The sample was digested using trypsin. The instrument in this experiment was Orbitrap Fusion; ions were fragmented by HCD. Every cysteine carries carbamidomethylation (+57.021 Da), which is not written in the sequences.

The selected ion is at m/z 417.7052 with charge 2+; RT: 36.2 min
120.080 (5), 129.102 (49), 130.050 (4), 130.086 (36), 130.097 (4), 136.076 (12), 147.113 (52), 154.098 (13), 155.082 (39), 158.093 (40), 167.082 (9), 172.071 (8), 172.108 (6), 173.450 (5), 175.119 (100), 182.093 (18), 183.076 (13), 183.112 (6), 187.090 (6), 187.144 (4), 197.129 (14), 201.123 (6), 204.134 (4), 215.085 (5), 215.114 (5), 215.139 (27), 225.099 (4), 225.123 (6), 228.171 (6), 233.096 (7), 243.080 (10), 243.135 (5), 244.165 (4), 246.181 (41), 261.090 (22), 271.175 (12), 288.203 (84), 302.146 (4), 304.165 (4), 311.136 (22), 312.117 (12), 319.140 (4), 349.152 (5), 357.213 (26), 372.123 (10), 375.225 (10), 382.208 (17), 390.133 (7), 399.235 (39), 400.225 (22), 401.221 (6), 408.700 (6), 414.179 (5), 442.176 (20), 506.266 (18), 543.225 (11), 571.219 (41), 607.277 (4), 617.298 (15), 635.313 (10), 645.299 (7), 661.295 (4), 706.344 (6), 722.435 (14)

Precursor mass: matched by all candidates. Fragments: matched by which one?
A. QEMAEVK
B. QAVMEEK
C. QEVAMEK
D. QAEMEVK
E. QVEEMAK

QAEMEVK, labeled D.

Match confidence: 0.99
What each peak is: y1-H2O (129.102), y1-NH3 (130.086), y1 (147.113), a2 (172.108), b2-H2O (182.093), b2-NH3 (183.076), y2-H2O (228.171), y2 (246.181), b3-H2O (311.136), b3-NH3 (312.117), y3-H2O (357.213), internal EME-H2O (372.123), y3 (375.225), internal EME (390.133), parent-H2O 2+ (408.700), b4-H2O (442.176), y4 (506.266), b5-H2O (571.219), y5-H2O (617.298), y5 (635.313), y6 (706.344)